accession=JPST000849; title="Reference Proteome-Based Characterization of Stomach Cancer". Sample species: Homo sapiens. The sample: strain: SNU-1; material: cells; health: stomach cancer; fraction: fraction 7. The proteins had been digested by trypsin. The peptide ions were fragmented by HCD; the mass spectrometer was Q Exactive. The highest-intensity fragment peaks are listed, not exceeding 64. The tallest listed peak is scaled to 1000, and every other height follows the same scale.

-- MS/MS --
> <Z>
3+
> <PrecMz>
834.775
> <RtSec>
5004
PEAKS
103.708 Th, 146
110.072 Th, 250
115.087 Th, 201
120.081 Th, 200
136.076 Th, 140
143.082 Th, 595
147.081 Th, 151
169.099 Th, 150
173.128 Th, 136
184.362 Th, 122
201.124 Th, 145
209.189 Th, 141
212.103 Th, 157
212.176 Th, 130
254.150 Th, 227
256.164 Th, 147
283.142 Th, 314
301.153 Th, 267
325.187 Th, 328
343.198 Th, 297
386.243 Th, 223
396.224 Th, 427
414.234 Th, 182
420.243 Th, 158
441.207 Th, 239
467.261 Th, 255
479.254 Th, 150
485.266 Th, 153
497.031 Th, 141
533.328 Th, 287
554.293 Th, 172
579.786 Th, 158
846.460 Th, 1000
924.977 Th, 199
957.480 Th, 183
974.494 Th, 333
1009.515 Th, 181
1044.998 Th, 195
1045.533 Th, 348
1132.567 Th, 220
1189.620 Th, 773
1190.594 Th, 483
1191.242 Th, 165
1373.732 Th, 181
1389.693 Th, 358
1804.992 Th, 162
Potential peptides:
1. AAASLAAVSGTAAASLGSAQPTDLGAHK(+8.01) [90%]
Mods: a heavy SILAC label on K28 | Elemental formula: C99[13C]6H176N30[15N]2O38 | Theoretical neutral mass: 2501.2965 Da | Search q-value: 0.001 | Stretches of unproven order: A3-S4, A7-L16, A19-Q20, P21-D23, G25-K28
Explained peaks: 110.072 -> immonium H | 115.087 -> a2 | 143.082 -> b2 | 173.128 -> int(SL-CO) | 201.124 -> int(SL) | 256.164 -> int(LAA) | 283.142 -> b4-H2O | 301.153 -> b4 | 343.198 -> int(AASL) | 396.224 -> b5-H2O | 414.234 -> b5 | 420.243 -> y4 | 467.261 -> b6-H2O | 479.254 -> y9-NH3 2+ | 485.266 -> b6 | 533.328 -> y5 | 846.460 -> y8 | 957.480 -> y9-NH3 | 1009.515 -> y22 2+ | 1045.533 -> y10 | 1132.567 -> y11 | 1189.620 -> y12